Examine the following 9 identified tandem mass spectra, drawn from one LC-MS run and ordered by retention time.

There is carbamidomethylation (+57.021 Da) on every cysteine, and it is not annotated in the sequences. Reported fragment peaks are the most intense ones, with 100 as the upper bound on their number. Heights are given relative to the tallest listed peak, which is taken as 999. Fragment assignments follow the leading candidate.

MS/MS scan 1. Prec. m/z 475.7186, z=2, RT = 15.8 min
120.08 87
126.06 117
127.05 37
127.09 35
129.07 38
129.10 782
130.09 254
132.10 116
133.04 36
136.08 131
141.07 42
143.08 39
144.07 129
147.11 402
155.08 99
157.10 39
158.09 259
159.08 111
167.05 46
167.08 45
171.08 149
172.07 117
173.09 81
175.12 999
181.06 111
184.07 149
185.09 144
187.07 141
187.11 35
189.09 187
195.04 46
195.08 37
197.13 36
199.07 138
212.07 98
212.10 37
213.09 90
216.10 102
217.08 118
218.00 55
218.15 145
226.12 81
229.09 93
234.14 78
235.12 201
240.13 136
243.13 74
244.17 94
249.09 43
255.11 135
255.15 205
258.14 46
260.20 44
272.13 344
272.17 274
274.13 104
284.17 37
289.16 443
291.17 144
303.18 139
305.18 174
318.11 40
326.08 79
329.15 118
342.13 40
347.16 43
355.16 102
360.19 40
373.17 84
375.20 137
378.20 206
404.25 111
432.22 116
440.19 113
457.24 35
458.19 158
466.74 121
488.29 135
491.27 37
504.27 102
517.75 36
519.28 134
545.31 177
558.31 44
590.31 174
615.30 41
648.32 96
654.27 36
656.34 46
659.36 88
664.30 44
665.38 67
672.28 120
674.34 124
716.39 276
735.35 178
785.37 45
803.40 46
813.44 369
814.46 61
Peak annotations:
- 158.09: y1-NH3
- 175.12: y1
- 213.09: b2-CH4SO
- 249.09: a2
- 303.18: y3
- 342.13: b3-CH4SO
- 432.22: y4
- 545.31: y5
- 656.34: y6-H2O
- 674.34: y6
- 785.37: y7-H2O
- 803.40: y7
Sequences that fit:
#1 M(+15.99)EELEAGR (prob. 90%)

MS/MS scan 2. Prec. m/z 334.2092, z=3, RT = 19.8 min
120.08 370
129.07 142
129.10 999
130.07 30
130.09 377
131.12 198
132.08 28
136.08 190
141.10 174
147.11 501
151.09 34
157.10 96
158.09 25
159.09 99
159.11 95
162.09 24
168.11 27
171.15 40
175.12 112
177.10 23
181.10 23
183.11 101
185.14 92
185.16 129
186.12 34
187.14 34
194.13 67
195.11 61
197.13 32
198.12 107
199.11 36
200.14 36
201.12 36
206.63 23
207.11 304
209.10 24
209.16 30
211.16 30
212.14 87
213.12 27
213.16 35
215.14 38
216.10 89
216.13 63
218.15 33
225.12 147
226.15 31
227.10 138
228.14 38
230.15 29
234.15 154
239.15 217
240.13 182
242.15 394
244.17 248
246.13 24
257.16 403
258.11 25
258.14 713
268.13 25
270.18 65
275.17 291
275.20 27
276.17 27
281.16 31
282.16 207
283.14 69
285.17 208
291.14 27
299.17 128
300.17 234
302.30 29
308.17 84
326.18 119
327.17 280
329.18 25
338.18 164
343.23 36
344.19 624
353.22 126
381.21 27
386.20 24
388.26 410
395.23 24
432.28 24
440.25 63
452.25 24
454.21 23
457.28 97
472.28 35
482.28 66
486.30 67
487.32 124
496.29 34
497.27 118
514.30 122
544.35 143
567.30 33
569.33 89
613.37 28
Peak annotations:
- 129.10: y1-H2O
- 130.09: y1-NH3
- 147.11: y1
- 212.14: b2-H2O
- 213.12: b2-NH3
- 230.15: b2
- 244.17: y4++
- 257.16: y2-H2O
- 258.14: y2-NH3
- 270.18: internal LGV
- 275.17: y2
- 327.17: b3-NH3
- 329.18: internal TNL
- 344.19: b3
- 386.20: internal TNLG
- 388.26: y3
- 440.25: b4-NH3
- 457.28: b4
- 486.30: a5
- 487.32: y4
- 496.29: b5-H2O
- 497.27: b5-NH3
- 514.30: b5
- 544.35: y5
- 613.37: b6
Sequences that fit:
#1 KTNLGVIQK (prob. 99%)

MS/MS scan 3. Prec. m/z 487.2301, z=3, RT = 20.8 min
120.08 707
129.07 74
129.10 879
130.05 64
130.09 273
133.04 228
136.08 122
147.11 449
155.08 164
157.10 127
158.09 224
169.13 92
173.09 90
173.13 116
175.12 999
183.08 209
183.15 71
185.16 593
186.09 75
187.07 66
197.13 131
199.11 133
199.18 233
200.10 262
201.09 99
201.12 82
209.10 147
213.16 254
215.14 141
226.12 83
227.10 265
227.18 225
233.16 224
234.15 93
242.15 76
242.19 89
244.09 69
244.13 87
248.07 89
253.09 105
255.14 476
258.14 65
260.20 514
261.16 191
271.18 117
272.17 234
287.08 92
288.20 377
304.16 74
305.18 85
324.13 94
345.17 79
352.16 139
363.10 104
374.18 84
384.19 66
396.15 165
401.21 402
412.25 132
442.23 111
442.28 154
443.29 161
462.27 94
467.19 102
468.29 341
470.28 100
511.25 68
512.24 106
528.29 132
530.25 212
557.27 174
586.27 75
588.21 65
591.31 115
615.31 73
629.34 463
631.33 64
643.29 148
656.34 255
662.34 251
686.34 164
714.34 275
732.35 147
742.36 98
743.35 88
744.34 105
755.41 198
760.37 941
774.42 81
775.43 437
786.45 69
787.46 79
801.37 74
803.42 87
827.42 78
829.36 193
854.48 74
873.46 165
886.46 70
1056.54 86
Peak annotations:
- 129.10: a2
- 130.09: y1-NH3
- 133.04: C(cam) immonium
- 147.11: y1
- 157.10: b2
- 226.12: b3-H2O
- 234.15: y2
- 244.13: b3
- 305.18: y3
- 557.27: y5
- 588.21: b6-H2O
- 643.29: y12-H2O++
- 656.34: y6
- 755.41: y7
- 854.48: y8
- 1056.54: y10
Sequences that fit:
#1 VGSCSDVVVDHASK (prob. 90%)

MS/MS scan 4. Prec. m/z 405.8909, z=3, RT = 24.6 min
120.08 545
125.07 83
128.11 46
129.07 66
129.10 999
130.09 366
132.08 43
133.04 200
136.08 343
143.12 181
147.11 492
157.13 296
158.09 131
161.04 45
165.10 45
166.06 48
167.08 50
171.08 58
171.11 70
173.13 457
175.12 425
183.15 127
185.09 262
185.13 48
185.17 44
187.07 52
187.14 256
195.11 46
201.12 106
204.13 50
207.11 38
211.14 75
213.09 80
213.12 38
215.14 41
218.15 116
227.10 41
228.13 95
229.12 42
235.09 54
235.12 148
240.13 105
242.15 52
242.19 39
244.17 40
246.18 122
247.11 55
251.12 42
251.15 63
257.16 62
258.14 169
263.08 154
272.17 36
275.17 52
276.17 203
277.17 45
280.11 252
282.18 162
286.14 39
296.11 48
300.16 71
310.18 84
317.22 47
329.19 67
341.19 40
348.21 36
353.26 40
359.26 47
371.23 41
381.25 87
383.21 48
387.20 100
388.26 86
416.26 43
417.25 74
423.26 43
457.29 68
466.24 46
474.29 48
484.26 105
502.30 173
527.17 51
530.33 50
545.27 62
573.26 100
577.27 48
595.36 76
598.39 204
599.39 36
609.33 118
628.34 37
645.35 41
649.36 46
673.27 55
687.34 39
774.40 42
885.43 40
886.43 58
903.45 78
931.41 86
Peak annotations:
- 129.10: y1-H2O
- 130.09: y1-NH3
- 147.11: y1
- 157.13: a2
- 185.13: b2
- 213.12: b4-NH3++
- 246.18: y2
- 359.26: y3
- 474.29: y4
- 628.34: b6
- 645.35: y6
- 774.40: y7
- 885.43: y8-H2O
- 903.45: y8
Sequences that fit:
#1 ALKEEGNDLVK (prob. 99%)

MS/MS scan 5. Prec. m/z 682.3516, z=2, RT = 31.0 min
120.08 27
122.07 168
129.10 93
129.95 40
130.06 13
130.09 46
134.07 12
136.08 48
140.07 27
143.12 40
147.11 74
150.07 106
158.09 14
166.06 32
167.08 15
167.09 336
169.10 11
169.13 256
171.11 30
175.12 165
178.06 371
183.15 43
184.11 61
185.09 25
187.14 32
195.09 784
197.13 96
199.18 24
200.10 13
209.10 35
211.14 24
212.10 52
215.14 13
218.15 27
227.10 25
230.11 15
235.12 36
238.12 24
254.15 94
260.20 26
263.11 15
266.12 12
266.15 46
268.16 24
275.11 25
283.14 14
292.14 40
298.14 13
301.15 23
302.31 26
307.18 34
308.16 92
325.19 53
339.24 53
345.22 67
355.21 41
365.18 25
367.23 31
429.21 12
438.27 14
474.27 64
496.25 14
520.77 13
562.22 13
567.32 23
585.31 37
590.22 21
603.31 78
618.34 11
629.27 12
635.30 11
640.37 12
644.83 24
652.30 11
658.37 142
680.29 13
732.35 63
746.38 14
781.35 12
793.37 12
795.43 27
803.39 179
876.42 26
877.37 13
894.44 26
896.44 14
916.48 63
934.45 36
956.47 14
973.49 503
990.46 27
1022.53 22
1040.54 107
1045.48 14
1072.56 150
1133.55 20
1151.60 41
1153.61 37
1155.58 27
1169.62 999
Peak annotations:
- 143.12: internal GL-CO
- 158.09: y1-NH3
- 167.09: a2
- 169.13: internal PV-CO
- 171.11: internal GL
- 175.12: y1
- 195.09: b2
- 197.13: internal PV
- 235.12: internal HP
- 254.15: internal PVG
- 292.14: b3
- 345.22: y3
- 367.23: internal PVGL
- 438.27: internal PVGLA
- 474.27: y4
- 567.32: internal PVGLAE
- 585.31: y11++
- 603.31: y5
- 644.83: y12-H2O++
- 732.35: y6
- 803.39: y7
- 916.48: y8
- 956.47: y9-NH3
- 973.49: y9
- 1072.56: y10
- 1151.60: y11-H2O
- 1169.62: y11
Sequences that fit:
#1 GHPVGLAEEEAVR (prob. 99%)
Probably co-isolated: NPLGSTHPEATLK (2+), giving y1 147.11, b2 212.10, y2 260.20, b3 325.19, y6 658.37, y10 1040.54, y11 1153.61

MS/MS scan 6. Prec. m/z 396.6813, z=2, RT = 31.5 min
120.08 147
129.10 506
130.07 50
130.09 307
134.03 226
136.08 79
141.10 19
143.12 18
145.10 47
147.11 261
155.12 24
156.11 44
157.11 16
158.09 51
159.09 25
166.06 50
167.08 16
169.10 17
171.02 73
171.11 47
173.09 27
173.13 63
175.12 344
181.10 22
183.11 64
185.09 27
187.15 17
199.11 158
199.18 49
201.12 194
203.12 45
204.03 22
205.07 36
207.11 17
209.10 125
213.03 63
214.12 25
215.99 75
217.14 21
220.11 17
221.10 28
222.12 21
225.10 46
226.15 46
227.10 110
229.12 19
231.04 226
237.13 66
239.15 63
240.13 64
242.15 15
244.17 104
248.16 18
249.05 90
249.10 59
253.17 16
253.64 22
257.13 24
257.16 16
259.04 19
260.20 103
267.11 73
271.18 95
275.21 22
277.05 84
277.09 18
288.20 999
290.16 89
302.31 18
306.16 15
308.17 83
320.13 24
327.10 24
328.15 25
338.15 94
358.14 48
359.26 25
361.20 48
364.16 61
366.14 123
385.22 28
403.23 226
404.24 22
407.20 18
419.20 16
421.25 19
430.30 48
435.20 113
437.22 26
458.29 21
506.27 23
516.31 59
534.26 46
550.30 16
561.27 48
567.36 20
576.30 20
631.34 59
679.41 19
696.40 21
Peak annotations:
- 129.10: y1-H2O
- 130.09: y1-NH3
- 147.11: y1
- 171.11: a2
- 181.10: b2-H2O
- 199.11: b2
- 248.16: y2
- 328.15: b3
Sequences that fit:
#1 (+42.01)-GVEGCTK (prob. 90%)

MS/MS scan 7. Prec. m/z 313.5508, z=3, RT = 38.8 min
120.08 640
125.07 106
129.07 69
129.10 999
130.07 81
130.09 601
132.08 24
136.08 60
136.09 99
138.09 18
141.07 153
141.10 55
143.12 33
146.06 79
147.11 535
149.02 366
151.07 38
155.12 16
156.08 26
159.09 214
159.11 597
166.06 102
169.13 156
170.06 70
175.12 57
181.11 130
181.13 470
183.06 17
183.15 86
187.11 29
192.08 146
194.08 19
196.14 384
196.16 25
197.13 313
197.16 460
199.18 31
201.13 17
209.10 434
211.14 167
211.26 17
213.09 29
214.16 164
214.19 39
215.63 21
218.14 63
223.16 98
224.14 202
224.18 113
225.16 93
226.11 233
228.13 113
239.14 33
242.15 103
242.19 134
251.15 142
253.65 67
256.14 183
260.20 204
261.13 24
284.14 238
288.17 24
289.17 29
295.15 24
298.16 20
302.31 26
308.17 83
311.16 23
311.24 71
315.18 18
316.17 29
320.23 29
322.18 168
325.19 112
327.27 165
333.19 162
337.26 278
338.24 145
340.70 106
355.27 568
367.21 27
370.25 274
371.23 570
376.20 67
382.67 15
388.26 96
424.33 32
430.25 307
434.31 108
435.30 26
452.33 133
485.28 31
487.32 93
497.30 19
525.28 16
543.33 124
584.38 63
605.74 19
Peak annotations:
- 129.10: y1-H2O
- 130.09: y1-NH3
- 147.11: y1
- 169.13: b3-H2O++
- 214.19: a2
- 224.18: b2-H2O
- 225.16: b2-NH3
- 242.19: b2
- 260.20: y2
- 325.19: internal PVQ
- 327.27: a3
- 337.26: b3-H2O
- 338.24: b3-NH3
- 355.27: b3
- 370.25: y3-H2O
- 371.23: y3-NH3
- 388.26: y3
- 424.33: a4
- 434.31: b4-H2O
- 452.33: b4
- 487.32: y4
- 584.38: y5
Sequences that fit:
#1 KILPVQLK (prob. 99%)

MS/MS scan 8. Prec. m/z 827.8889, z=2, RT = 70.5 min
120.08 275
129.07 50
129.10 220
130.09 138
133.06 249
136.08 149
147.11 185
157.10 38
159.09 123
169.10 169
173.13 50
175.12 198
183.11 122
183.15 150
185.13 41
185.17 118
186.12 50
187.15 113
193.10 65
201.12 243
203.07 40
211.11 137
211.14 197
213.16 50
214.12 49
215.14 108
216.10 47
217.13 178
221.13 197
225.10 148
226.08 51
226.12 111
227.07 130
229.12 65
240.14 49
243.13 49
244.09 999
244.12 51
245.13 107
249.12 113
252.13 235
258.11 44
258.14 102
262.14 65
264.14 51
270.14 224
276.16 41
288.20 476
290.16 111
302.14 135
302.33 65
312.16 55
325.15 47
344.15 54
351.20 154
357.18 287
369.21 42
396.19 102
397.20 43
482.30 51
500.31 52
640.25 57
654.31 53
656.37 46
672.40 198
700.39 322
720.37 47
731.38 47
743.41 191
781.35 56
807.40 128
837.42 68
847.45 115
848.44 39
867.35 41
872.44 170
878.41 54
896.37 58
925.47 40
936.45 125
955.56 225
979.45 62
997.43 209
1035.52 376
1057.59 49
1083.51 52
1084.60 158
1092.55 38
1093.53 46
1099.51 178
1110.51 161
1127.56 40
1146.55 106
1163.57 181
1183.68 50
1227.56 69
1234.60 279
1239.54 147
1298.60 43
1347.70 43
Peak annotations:
- 136.08: Y immonium
- 175.12: y1
- 216.10: a2
- 226.08: b2-H2O
- 227.07: b2-NH3
- 240.14: internal SGL-H2O
- 244.09: b2
- 258.14: internal SGL
- 288.20: y2
- 357.18: b3
- 656.37: y6-CH4SO
- 720.37: y6
- 807.40: y7
- 872.44: y8-CH4SO
- 936.45: y8
- 1099.51: y9
- 1163.57: y10-CH4SO
- 1227.56: y10
- 1234.60: y11-CH4SO
- 1298.60: y11
Sequences that fit:
#1 DQLAQYESGLM(+15.99)DLR (prob. 99%)

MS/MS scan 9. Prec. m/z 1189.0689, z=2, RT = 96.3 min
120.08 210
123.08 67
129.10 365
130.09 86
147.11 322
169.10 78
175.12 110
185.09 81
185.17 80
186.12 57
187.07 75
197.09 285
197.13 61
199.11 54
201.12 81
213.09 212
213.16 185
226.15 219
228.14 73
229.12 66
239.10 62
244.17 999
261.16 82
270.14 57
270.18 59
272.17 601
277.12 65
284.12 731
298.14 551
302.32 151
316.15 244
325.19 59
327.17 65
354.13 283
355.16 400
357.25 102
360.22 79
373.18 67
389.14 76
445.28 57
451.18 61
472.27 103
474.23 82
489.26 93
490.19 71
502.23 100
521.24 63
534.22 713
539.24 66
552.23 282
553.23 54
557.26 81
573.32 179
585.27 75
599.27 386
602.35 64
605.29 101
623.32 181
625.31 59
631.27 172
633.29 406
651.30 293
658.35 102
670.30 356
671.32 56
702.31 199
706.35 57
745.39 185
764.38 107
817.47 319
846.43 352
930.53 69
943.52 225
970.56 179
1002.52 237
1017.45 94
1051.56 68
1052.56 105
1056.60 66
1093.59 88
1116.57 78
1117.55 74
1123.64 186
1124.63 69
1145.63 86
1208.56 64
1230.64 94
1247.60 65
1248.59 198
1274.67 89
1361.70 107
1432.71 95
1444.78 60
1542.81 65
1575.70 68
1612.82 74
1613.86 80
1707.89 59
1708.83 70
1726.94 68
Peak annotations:
- 120.08: F immonium
- 129.10: y1-H2O
- 130.09: y1-NH3
- 147.11: y1
- 197.09: b2-H2O
- 226.15: y2-H2O
- 244.17: y2
- 284.12: internal PDA
- 298.14: b3-H2O
- 316.15: b3
- 355.16: internal PDAA
- 357.25: y3
- 389.14: internal SWD
- 472.27: y4
- 474.23: internal VTSW
- 490.19: internal TSWD
- 502.23: internal SWDL
- 599.27: b6
- 631.27: internal PDAAFE
- 658.35: y5
- 670.30: b7
- 745.39: y6
- 846.43: y7
- 1002.52: y9
- 1017.45: b10
- 1116.57: y10
- 1247.60: y11
Sequences that fit:
#1 (+42.01)-ATTPDAAFEALMNGVTSWDLPK (prob. 99%)

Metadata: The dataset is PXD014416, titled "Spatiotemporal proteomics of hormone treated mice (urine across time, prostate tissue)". Organism: Mus musculus. Urine: 3 kDa filter, urea in-solution trypsin digestion, C18 desalting. Prostate: SDS/deoxycholate homogenization, 30 kDa filter-aided trypsin digestion, SCX and C18 cleanup. NanoLC C18, Q Exactive HF, top-15 DDA HCD, label-free. Sample details: material: prostate; treatment: untreated; time: 8 weeks. The proteins underwent trypsin digestion. Fragmentation mode: HCD.